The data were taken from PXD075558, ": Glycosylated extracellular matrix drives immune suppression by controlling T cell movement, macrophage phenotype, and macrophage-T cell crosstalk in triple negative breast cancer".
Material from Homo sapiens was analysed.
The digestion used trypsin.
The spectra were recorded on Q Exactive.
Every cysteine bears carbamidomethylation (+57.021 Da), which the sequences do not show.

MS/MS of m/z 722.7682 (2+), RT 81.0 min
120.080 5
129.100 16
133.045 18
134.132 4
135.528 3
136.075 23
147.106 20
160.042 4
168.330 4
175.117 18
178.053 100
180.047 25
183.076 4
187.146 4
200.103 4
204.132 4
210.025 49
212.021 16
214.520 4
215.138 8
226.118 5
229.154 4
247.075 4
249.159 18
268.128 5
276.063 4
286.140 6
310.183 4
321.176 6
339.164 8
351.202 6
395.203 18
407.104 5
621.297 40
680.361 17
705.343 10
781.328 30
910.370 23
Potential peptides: {"MDCQECPEGYR": "99%"}
Formula: C56H85N17O22S3
Precursor error: +0.1 ppm
Intensity explained: 30%
Cleavages seen: 7 of 10
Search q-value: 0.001
Protein match: Filamin-A (FLNA, P21333)
Protein's organism: Homo sapiens
Observed mass: 1443.522 Da
Fragment annotation: 136.075 Imm-Y, 175.117 y1, 247.075 b2, 395.203 y3, 407.104 b3, 621.297 y5, 781.328 y6, 910.370 y7